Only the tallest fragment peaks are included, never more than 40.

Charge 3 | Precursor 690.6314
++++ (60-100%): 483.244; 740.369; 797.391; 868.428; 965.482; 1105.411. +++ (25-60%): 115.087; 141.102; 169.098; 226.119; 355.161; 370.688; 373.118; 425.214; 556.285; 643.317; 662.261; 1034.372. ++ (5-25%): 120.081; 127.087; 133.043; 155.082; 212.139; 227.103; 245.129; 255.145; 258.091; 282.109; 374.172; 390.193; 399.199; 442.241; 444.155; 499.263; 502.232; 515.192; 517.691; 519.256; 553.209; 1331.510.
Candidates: {"FPEQC[Carbamidomethyl]PC[Carbamidomethyl]DAPAGPSGGP[Oxidation]GPR": "moderate"}
Observed mass: 2068.872 Da
Fragment assignments: imm. F (120.081), internal GP-CO (127.087), imm. C(cam) (133.043), internal AP-CO (141.102), internal GP (155.082), internal AP (169.098), internal PAG (226.119), internal PE (227.103), b2 (245.129), y2-NH3 (255.145), internal C[Carbamidomethyl]P (258.091), internal PEQ (355.161), y8^2+ (370.688), internal PC[Carbamidomethyl]D (373.118), b3 (374.172), y9-H2O^2+ (390.193), y9^2+ (399.199), y4-NH3 (425.214), y4 (442.241), internal PC[Carbamidomethyl]DA (444.155), y11^2+ (483.244), y5 (499.263), b4 (502.232), internal PEQC[Carbamidomethyl] (515.192), y6 (556.285), y7 (643.317), b5 (662.261), y8 (740.369), y9 (797.391), y10 (868.428), y11 (965.482), b8 (1034.372), b9 (1105.411)

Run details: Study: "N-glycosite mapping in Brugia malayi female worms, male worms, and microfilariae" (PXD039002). Source organism: Brugia malayi. Experimental condition: material: whole worms; time: adult male; treatment: PNGase F deglycosylation in 18O water; extract: total tryptic peptides (no enrichment). Peptides were produced with trypsin as the protease. Tandem mass spectra were obtained on Q Exactive.